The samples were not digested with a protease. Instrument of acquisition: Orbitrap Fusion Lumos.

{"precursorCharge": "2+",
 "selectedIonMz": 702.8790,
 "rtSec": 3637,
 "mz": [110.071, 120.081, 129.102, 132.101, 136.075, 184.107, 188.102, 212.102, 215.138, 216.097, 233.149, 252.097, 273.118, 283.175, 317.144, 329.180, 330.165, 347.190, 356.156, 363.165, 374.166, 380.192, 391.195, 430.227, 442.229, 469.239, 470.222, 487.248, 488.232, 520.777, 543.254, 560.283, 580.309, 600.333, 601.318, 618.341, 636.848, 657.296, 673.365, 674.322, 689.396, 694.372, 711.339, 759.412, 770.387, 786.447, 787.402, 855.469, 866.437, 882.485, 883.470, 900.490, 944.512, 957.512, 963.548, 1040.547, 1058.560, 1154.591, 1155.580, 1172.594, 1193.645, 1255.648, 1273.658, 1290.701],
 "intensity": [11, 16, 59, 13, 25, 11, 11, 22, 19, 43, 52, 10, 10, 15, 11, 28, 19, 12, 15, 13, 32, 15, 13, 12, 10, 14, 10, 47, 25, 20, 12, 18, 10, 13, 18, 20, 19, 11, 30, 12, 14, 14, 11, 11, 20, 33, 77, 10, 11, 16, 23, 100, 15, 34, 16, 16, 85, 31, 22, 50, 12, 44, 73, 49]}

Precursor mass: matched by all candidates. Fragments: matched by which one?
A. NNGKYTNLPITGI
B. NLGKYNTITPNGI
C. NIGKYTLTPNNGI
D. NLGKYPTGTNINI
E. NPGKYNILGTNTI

Candidate E: NPGKYNILGTNTI.

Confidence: 99%
Peak labels:
132.10  y1
136.08  immonium Y
184.11  a2
188.10  int. TN-CO
212.10  b2
215.14  y2-H2O
216.10  int. TN
233.15  y2
252.10  b3-NH3
273.12  int. GTN
283.18  int. PGK
317.14  int. TNT
329.18  y3-H2O
330.17  y3-NH3
347.19  y3
374.17  int. GTNT
380.19  b4-NH3
391.20  int. YNI
430.23  y4-H2O
442.23  b8-NH3^2+
487.25  y5-H2O
488.23  y5-NH3
520.78  b10-H2O^2+
543.25  b5-NH3
560.28  b5
600.33  y6-H2O
601.32  y6-NH3
618.34  y6
636.85  y12-H2O^2+
657.30  b6-NH3
673.37  int. PGKYNI
674.32  b6
694.37  prec-NH3^2+
759.41  a7
770.39  b7-NH3
787.40  b7
882.49  b8-H2O
883.47  b8-NH3
900.49  b8
957.51  b9
1040.55  b10-H2O
1058.56  b10
1154.59  b11-H2O
1155.58  b11-NH3
1172.59  b11
1193.65  y11
1255.65  b12-H2O
1273.66  b12
1290.70  y12